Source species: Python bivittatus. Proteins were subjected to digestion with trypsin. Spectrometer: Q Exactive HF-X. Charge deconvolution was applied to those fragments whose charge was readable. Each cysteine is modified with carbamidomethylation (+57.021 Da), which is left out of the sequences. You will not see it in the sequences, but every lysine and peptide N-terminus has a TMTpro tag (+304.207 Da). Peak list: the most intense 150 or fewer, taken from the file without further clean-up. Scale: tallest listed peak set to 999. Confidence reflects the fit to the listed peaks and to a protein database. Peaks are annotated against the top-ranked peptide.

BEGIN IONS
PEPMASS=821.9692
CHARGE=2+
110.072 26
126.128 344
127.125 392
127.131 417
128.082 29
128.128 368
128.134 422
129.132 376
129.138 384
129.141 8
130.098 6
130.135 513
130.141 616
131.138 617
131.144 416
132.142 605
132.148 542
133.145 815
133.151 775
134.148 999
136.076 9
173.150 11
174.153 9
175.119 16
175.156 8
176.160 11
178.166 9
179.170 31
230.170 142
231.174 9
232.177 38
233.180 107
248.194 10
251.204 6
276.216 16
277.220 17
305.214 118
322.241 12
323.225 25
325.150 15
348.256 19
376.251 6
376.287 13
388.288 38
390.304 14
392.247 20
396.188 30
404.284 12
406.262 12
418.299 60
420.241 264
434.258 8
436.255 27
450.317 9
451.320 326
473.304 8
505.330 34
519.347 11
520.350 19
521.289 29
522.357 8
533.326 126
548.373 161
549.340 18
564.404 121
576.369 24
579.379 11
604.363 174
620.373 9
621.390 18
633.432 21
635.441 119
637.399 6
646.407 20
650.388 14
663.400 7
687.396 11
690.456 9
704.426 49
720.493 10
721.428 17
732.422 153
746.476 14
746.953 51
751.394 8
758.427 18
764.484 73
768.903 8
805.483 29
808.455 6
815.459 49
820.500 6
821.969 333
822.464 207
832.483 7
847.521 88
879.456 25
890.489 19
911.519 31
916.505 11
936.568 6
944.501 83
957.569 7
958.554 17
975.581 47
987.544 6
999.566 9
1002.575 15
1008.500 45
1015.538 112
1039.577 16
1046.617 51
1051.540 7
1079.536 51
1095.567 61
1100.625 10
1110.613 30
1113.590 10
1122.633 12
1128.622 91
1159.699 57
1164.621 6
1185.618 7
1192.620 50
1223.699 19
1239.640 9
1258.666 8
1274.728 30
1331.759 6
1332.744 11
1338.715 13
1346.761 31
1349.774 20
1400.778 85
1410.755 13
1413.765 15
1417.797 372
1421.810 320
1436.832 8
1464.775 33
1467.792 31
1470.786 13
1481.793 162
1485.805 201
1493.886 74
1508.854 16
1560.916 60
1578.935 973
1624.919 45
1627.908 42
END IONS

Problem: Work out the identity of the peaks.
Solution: y1 +K (451.320), y2 +L (564.404), y3 +A (635.441), y4 +E (764.484), y5 +M[Oxidation] (911.519), y6 +Q (1039.577), y7 +A (1110.613), y8 +L (1223.699), b1 +D (420.241), b2 +L (533.326), b3 +A (604.363), b4 +Q (732.422), b5 +M[Oxidation] (879.456), b6 +E (1008.500), b7 +A (1079.536), b8 +L (1192.620), y4-H2O (746.476), y5-CH4SO (847.521), y6-CH4SO (975.581), y7-CH4SO (1046.617), y8-CH4SO (1159.699), b5-CH4SO (815.459), b6-CH4SO (944.501), b7-CH4SO (1015.538), b8-CH4SO (1128.622), a1 (392.247), a2 (505.330), a3 (576.369), a4 (704.426), a7 (1051.540), a8 (1164.621), precursor 2+ (821.969), intact tag (305.214), reporter ion (126.128), reporter ion (127.125), reporter ion (127.131), reporter ion (128.128), reporter ion (128.134), reporter ion (129.132), reporter ion (129.138), reporter ion (129.141), reporter ion (130.135), reporter ion (130.141), reporter ion (131.138), reporter ion (131.144), reporter ion (132.142), reporter ion (132.148), reporter ion (133.145), reporter ion (133.151), reporter ion (134.148), precursor 2+ 13C (822.464)

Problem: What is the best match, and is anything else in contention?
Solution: DLAQM[Oxidation]EALK, 0.99

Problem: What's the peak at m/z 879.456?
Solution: m/z 879.456, ion b5, the first 5 residues (DLAQM), charge 1+.

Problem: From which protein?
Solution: Dysferlin (DYSF, A0A9F2N8G5), residues 1043 to 1051.

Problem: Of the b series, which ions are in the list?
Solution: b1, b2, b3, b4, b5, b6, b7 and b8.